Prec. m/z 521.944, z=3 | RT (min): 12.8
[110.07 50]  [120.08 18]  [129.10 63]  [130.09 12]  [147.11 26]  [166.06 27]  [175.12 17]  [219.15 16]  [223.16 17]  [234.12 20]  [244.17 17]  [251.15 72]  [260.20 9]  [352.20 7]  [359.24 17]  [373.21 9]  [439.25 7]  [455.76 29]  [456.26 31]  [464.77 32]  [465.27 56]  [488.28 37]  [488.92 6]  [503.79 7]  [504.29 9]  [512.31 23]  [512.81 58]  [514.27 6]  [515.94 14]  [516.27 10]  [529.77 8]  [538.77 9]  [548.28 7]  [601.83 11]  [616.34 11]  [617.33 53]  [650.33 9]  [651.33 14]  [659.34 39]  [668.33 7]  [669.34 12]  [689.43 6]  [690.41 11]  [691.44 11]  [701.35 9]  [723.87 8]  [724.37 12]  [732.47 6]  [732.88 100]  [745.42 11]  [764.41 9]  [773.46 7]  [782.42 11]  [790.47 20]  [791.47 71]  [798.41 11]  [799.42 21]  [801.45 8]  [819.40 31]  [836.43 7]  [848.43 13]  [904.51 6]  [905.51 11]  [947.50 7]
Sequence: VFDRTAEKEEALR (firm)
PTMs: none
Molecular formula: C67H110N20O23
Bonds covered: 8 of 12
From protein: histidine kinase (Amuc_0858, B2UQF6)
Measured neutral mass: 1562.810 Da
Residues whose order the peaks leave open: R4-E7, A11-L12
Peak identities: 120.08: imm. F, 175.12: y1, 219.15: a2, 359.24: y3, 373.21: y6(2+), 488.28: y4, 488.92: y12(3+), 515.94: precursor-H2O(3+), 516.27: precursor-NH3(3+), 529.77: b9-H2O(2+), 538.77: b9(2+), 601.83: y10(2+), 617.33: y5, 650.33: y11-H2O(2+), 659.34: y11(2+), 723.87: y12-H2O(2+), 724.37: y12-NH3(2+), 732.88: y12(2+), 745.42: y6, 819.40: b7, 947.50: b8

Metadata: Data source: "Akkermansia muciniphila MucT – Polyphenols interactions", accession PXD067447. Sampled organism(s): Akkermansia muciniphila ATCC BAA-835. Conditions of this sample: strain: MucT (ATCC BAA-835); material: cells; medium: basal medium; treatment: vehicle control; time: 21 h. The proteins underwent trypsin digestion. The instrument was Orbitrap Exploris 480, and the fragmentation method was HCD.